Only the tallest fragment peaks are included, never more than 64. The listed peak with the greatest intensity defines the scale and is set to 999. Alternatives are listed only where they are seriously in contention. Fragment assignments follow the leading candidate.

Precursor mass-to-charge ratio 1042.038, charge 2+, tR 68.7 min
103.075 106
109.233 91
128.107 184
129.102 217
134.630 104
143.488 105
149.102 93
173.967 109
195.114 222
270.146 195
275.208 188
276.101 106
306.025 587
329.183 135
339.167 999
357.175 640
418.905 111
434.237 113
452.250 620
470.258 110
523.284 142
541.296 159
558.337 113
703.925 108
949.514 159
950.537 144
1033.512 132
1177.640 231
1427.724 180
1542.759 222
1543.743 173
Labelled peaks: y2 at 275.208, y10 at 1177.640, y12 at 1427.724, y13 at 1542.759, b3 at 270.146, b4 at 357.175, b5 at 470.258, b6 at 541.296, y1-H2O at 129.102, b2-H2O at 195.114, b4-H2O at 339.167, b5-H2O at 452.250, b6-H2O at 523.284, a1 at 128.107, a4 at 329.183, precursor-NH3++ at 1033.512
Match: (+42.01)-LGGSLADSYLDEGFLLDKK
Conf.: 40%
Measured neutral mass: 2082.061 Da

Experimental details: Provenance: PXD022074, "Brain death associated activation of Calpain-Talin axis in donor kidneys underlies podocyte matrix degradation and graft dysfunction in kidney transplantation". The sample was prepared from Homo sapiens. Experimental condition: run type: fraction series; material: kidney cortex biopsy, pooled; fraction: gel slice 12. The digest was prepared with trypsin. The measurements were made on Q Exactive HF.